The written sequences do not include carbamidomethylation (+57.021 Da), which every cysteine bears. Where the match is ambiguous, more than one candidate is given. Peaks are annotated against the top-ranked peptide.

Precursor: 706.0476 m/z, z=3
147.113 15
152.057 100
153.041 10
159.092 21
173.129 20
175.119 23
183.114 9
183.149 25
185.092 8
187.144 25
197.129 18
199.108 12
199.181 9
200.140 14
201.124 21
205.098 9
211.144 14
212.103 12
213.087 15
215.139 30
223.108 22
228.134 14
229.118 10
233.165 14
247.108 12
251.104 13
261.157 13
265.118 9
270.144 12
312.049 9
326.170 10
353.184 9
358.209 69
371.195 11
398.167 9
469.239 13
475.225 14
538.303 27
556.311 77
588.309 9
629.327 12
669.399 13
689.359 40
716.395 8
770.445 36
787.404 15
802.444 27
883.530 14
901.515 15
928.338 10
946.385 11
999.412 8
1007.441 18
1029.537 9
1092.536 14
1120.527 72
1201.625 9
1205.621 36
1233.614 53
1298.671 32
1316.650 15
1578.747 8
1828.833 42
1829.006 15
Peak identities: {"y5": 556.311, "b11": 1120.527, "y3": 358.209, "b12": 1233.614, "y7": 770.445, "a12": 1205.621, "y5-H2O": 538.303, "a2": 183.149, "y1": 147.113, "y8": 883.530, "a11": 1092.536, "b2": 211.144, "y6": 669.399, "y2": 261.157, "y5-NH3++": 270.144}
Best match: IPEGIHVDSDGLITIPTPNK [highly likely]
Molecular formula: C94H154N24O31; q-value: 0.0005; From protein: Elongation factor-like GTPase 1 (Efl1, Q8C0D5); Species: Mus musculus; Neutral mass: 2115.121 Da; Stretches of unproven order: I1-P2, E3-G11, P16-T17

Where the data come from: In terms of species, the sample is from Mus musculus. Experimental condition: strain: NOD; material: pancreatic islets. Digestion was done with trypsin. The peptides were measured on timsTOF. Note that fragments of known charge are reported as if singly charged.